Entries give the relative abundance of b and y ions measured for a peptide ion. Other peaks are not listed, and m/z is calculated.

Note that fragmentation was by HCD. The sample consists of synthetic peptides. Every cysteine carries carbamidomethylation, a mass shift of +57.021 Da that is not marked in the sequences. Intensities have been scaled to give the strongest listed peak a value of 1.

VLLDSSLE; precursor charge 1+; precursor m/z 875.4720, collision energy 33
(776.404,0.02) = y7
(728.419,0.03) = b7
(663.320,0.07) = y6
(615.335,0.14) = b6
(550.235,0.03) = y5
(528.303,0.08) = b5
(441.271,0.26) = b4
(435.209,0.06) = y4
(348.177,0.05) = y3
(326.244,0.18) = b3
(261.145,0.26) = y2
(213.160,1.00) = b2
(148.060,0.07) = y1

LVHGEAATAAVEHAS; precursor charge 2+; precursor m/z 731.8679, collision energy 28
(1250.576,0.03) = y13
(1149.590,0.12) = b12
(1113.517,0.19) = y12
(1056.496,0.04) = y11
(1020.547,0.05) = b11
(927.453,0.07) = y10
(921.479,0.06) = b10
(856.416,0.05) = y9
(850.442,0.03) = b9
(785.379,0.05) = y8
(779.405,0.02) = b8
(684.331,0.03) = y7
(679.347,0.26) = b14^2
(678.357,0.06) = b7
(675.326,0.08) = y14^2
(643.828,0.25) = b13^2
(625.792,1.00) = y13^2
(613.294,0.03) = y6
(607.320,0.07) = b6
(542.257,0.03) = y5
(536.283,0.07) = b5
(510.777,0.02) = b11^2
(461.243,0.02) = b10^2
(443.188,0.08) = y4
(407.240,0.04) = b4
(350.219,0.27) = b3
(314.146,0.17) = y3
(213.160,0.02) = b2

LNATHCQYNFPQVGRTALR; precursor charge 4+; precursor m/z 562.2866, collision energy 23
(1102.474,0.01) = b9
(988.431,0.01) = b8
(855.431,0.02) = y14^2
(825.367,0.04) = b7
(775.415,0.02) = y13^2
(711.685,0.77) = y18^3
(711.386,0.12) = y12^2
(673.671,1.00) = y17^3
(649.992,0.20) = y16^3
(629.854,0.38) = y11^2
(625.275,0.07) = b10^2
(616.309,0.09) = y15^3
(572.833,0.28) = y10^2
(570.623,0.05) = y14^3
(551.740,0.11) = b9^2
(537.278,0.01) = b5
(499.299,0.78) = y9^2
(494.719,0.05) = b8^2
(474.593,0.01) = y12^3
(450.772,0.01) = y8^2
(413.187,0.02) = b7^2
(382.224,0.04) = y10^3
(333.202,0.07) = y9^3
(299.171,0.04) = b3
(228.134,0.22) = b2

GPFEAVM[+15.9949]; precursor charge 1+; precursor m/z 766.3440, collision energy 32
(709.323,0.06) = y6
(601.298,0.31) = b6
(502.230,0.68) = b5
(465.201,0.06) = y4
(431.193,0.46) = b4
(336.159,0.19) = y3
(302.150,0.57) = b3
(265.122,0.53) = y2
(166.053,1.00) = y1
(155.081,0.53) = b2

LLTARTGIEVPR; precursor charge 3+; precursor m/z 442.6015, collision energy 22
(606.857,0.15) = y11^2
(550.315,1.00) = y10^2
(500.283,0.04) = y4
(499.791,0.05) = y9^2
(227.175,0.09) = b2

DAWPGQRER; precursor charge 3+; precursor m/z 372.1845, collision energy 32
(742.395,0.02) = y6
(645.343,0.03) = y5
(500.260,0.01) = y8^2
(464.741,0.14) = y7^2
(371.701,1.00) = y6^2
(323.175,0.05) = y5^2
(304.162,0.02) = y2
(187.071,0.02) = b2
(175.119,0.12) = y1

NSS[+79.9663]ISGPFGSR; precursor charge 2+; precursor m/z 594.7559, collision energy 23
(987.430,0.22) = y9
(820.431,0.22) = y8
(707.347,1.00) = y7
(620.315,0.37) = y6
(569.197,0.06) = b5
(563.294,0.23) = y5
(537.734,0.11) = y10^2
(369.081,0.09) = b3
(319.172,0.12) = y3
(262.151,0.05) = y2
(202.082,0.17) = b2
(175.119,0.06) = y1

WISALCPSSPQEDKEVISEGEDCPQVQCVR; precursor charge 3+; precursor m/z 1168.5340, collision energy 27
(1728.790,0.08) = b15
(1676.737,0.12) = y14
(1602.716,0.05) = y28^2
(1563.653,0.32) = y13
(1559.200,0.08) = y27^2
(1523.681,0.10) = y26^2
(1476.621,0.08) = y12
(1467.139,0.30) = y25^2
(1387.124,1.00) = y24^2
(1347.578,0.32) = y11
(1338.597,0.05) = y23^2
(1295.081,0.08) = y22^2
(1290.557,0.05) = y10
(1251.565,0.18) = y21^2
(1161.514,0.22) = y9
(1074.488,0.05) = y18^2
(1046.487,0.40) = y8
(1016.975,0.05) = y17^2
(1014.491,0.05) = b18^2
(1002.471,0.08) = b9
(915.439,0.08) = b8
(886.456,0.50) = y7
(731.354,0.22) = b6
(661.345,0.12) = y5
(571.324,0.20) = b5
(562.277,0.30) = y4
(458.240,0.40) = b4
(443.732,0.12) = y7^2
(434.218,0.20) = y3
(387.203,0.15) = b3
(300.171,0.43) = b2
(175.119,0.22) = y1

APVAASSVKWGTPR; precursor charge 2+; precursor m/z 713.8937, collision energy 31
(1258.690,0.38) = y12
(1159.622,0.75) = y11
(1155.616,0.05) = b12
(1088.585,0.73) = y10
(1017.548,0.88) = y9
(997.547,0.05) = b10
(930.516,0.35) = y8
(843.484,0.22) = y7
(744.415,0.43) = y6
(683.372,0.05) = b8
(678.375,1.00) = y13^2
(629.849,0.22) = y12^2
(616.320,0.48) = y5
(584.304,0.02) = b7
(580.315,0.52) = y11^2
(544.796,0.15) = y10^2
(509.277,0.05) = y9^2
(497.272,0.05) = b6
(430.241,0.25) = y4
(410.240,0.27) = b5
(339.203,0.62) = b4
(272.172,0.20) = y2
(268.166,0.58) = b3
(175.119,0.12) = y1
(169.097,0.40) = b2

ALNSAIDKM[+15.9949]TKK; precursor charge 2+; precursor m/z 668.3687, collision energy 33
(1151.609,0.76) = y10
(1037.566,0.74) = y9
(950.534,0.58) = y8
(879.497,0.94) = y7
(766.413,0.70) = y6
(651.386,0.62) = y5
(632.850,0.44) = y11^2
(576.308,0.92) = y10^2
(523.291,0.37) = y4
(519.287,0.31) = y9^2
(457.241,0.36) = b5
(299.171,0.57) = b3
(185.128,1.00) = b2
(147.113,0.48) = y1

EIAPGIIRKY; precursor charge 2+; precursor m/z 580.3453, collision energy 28
(917.557,0.28) = y8
(846.520,0.93) = y7
(749.467,0.15) = y6
(692.445,0.03) = y5
(579.361,0.09) = y4
(515.824,0.03) = y9^2
(489.808,0.02) = b9^2
(466.277,0.03) = y3
(459.282,0.53) = y8^2
(423.763,1.00) = y7^2
(375.237,0.02) = y6^2
(314.171,0.10) = b3
(310.176,0.02) = y2
(243.134,0.27) = b2
(182.081,0.04) = y1

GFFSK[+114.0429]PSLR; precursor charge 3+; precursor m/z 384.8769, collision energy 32
(801.458,0.08) = y6
(714.426,0.06) = y5
(472.288,1.00) = y4
(401.233,0.02) = y6^2
(375.235,0.10) = y3
(357.716,0.04) = y5^2
(352.166,0.01) = b3
(288.203,0.03) = y2
(236.648,0.06) = y4^2
(205.097,0.08) = b2
(175.119,0.10) = y1

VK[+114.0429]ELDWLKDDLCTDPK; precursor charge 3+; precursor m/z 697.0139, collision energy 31
(1204.588,0.03) = y10
(1091.504,0.12) = y9
(998.531,0.07) = b7
(995.483,0.11) = y15^2
(963.409,0.17) = y8
(923.438,0.21) = b14^2
(885.446,0.09) = b6
(874.414,0.31) = y14^2
(865.925,0.05) = b13^2
(815.401,0.04) = b12^2
(809.893,0.06) = y13^2
(753.351,0.03) = y12^2
(733.355,0.03) = y6
(699.367,0.09) = b5
(695.837,0.09) = y11^2
(678.843,0.04) = b10^2
(620.271,0.03) = y5
(602.798,0.02) = y10^2
(584.340,0.03) = b4
(546.255,0.05) = y9^2
(471.256,0.07) = b3
(460.240,0.01) = y4
(359.193,0.01) = y3
(342.214,0.07) = b2
(244.166,1.00) = y2
(147.113,0.10) = y1